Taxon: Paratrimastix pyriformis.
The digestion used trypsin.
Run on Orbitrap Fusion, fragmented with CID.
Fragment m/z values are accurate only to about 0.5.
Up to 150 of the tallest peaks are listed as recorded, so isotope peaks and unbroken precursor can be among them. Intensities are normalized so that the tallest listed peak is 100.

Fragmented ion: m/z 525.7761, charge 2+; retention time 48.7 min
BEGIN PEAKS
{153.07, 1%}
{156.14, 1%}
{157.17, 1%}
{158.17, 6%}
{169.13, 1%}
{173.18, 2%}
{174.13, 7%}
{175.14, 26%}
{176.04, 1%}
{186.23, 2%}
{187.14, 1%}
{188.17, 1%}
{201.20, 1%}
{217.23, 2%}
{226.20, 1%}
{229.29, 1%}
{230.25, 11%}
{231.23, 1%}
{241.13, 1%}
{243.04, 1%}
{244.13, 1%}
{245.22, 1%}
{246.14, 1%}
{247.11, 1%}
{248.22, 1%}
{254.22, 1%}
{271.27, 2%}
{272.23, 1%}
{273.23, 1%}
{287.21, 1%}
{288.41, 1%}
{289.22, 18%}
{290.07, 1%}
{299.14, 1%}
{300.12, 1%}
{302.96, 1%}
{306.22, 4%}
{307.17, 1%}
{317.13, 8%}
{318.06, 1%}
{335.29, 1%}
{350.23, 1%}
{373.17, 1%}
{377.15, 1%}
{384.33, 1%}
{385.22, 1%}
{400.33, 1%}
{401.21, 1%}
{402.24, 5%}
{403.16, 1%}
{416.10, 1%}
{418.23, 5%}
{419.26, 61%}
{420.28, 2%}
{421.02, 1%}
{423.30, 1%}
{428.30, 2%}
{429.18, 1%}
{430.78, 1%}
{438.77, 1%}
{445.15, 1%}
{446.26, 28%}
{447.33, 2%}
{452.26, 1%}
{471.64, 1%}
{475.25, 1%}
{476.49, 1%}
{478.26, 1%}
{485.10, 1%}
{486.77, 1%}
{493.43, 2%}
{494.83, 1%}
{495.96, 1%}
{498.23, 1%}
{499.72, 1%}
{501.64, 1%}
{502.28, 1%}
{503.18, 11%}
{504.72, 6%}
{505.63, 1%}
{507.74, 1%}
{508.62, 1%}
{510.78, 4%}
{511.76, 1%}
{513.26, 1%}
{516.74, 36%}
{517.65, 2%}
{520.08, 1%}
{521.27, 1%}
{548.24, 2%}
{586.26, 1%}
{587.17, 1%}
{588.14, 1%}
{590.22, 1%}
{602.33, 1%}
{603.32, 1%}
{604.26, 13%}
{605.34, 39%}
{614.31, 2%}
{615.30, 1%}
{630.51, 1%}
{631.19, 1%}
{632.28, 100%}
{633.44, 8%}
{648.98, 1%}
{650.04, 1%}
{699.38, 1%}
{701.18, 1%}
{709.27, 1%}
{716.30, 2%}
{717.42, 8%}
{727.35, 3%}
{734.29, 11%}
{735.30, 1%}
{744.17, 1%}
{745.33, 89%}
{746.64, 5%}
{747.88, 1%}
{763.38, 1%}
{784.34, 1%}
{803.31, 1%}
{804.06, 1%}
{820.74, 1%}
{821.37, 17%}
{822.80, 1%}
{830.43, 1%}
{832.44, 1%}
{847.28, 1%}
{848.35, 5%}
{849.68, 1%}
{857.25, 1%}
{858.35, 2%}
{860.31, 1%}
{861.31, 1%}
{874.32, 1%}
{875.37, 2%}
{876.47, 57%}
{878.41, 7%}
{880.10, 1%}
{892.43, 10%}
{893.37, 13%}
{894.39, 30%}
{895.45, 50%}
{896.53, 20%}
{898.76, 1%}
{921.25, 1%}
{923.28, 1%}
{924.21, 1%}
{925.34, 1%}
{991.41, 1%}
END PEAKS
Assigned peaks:
m/z 175.14: y1 +R
m/z 306.22: y2 +M
m/z 419.26: y3 +I
m/z 605.34: y5 +GE
m/z 734.29: y6 +E
m/z 317.13: b1 +(tmt)-S
m/z 446.26: b2 +E
m/z 503.18: b3 +G
m/z 632.28: b4 +E
m/z 745.33: b5 +I
m/z 876.47: b6 +M
m/z 158.17: y1-NH3
m/z 402.24: y3-NH3
m/z 727.35: b5-H2O
m/z 858.35: b6-H2O
m/z 289.22: a1
m/z 418.23: a2
m/z 604.26: a4
m/z 848.35: a6
m/z 516.74: p-H2O 2+
m/z 403.16: y3-NH3 13C
m/z 420.28: y3 13C
m/z 447.33: b2 13C
m/z 633.44: b4 13C
m/z 735.30: y6 13C
Assignment: (tmt)-SEGEIMR
Assignment confidence: 99%
PTMs: a TMT 6/10/11-plex tag on the N-terminus
Molecular formula: C40[13C]4H76N11[15N]O15S
Calculated monoisotopic mass: 1049.5378 Da
Bond coverage: 6 of 6
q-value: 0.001
Observed mass: 1049.538 Da
Order not shown by the fragments: none